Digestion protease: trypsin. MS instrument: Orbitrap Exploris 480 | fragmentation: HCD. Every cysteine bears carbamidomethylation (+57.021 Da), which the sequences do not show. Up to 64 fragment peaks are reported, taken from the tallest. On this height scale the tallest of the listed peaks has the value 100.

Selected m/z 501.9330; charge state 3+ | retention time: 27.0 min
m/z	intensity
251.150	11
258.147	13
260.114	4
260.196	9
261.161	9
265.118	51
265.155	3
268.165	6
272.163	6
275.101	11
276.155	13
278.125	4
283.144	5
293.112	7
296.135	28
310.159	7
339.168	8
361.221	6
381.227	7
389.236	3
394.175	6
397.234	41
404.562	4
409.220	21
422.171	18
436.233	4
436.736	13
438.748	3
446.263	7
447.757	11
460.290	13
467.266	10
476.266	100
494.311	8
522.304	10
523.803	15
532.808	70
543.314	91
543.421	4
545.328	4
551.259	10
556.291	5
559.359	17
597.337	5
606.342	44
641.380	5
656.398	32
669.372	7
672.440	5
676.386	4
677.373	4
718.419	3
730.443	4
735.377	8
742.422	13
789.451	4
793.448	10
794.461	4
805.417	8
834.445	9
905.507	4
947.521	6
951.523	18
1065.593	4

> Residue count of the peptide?
Residue count: 13.

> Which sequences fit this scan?
* EYFLGTHLPGLEK (99%)

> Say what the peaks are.
476.266 is y9^2+, 543.314 is y5, 532.808 is y10^2+, 265.118 is a2, 606.342 is y11^2+, 397.234 is y7^2+, 656.398 is y6, 296.135 is int. GTH, 409.220 is int. LGTH, 422.171 is b3-18, 951.523 is y9, 523.803 is y10-18^2+, 276.155 is y2, 258.147 is y2-18, 251.150 is int. HL, 275.101 is b2-18, 447.757 is y8^2+, 793.448 is y7, 467.266 is y9-18^2+, 261.161 is int. FL, 293.112 is b2, 446.263 is y4, 268.165 is int. LPG, 272.163 is y5^2+, 597.337 is y11-18^2+, 278.125 is int. GTH-18, 404.562 is y11^3+, 389.236 is y3, 438.748 is y8-18^2+
Probable second peptide in the scan: KYASIGDVIVVSVR (3+, m/z 502.63): 361.221 is y3, 460.290 is y4, 559.359 is y5, 672.440 is y6, 947.521 is b9